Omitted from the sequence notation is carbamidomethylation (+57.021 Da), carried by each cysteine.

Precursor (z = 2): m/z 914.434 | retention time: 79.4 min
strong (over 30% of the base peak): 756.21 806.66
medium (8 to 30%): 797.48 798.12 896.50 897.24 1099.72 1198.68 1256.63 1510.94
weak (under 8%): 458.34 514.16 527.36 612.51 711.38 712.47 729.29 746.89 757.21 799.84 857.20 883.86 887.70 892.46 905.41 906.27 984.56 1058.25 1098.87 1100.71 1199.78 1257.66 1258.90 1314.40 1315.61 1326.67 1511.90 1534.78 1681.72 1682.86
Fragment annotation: {"514.16": "y4", "711.38": "b7-H2O", "729.29": "b7", "746.89": "y12-H2O(2+)", "756.21": "y12(2+)", "797.48": "y13-H2O(2+)", "806.66": "y13(2+)", "905.41": "precursor-H2O(2+)", "984.56": "y7", "1099.72": "y8", "1100.71": "y8 13C", "1198.68": "y9", "1199.78": "y9 13C", "1314.40": "b11", "1326.67": "y10", "1510.94": "y12", "1511.90": "y12 13C"}
Interpretation: SETPSQVDCFYTLFK[Label:13C(6)]
Conf.: very high, 99%
Mods: a heavy SILAC label on K15 | Molecular formula: C76[13C]6H120N18O27S | Intensity explained: 73% | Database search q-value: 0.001 | From protein: Ubiquitin carboxyl-terminal hydrolase 2 (UBP2, Q01476) | Location: 282-296 | Organism: Saccharomyces cerevisiae

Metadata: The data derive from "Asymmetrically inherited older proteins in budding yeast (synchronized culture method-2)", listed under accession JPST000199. Sample from Saccharomyces cerevisiae. Recorded for this sample: run type: fraction series; material: daughter cells; time: one synchronized cell cycle from virgin G1 cells; fraction: 3. Proteins were digested with trypsin. For these measurements the instrument was LTQ Orbitrap. The fragment scans are low resolution (about ±0.5 m/z).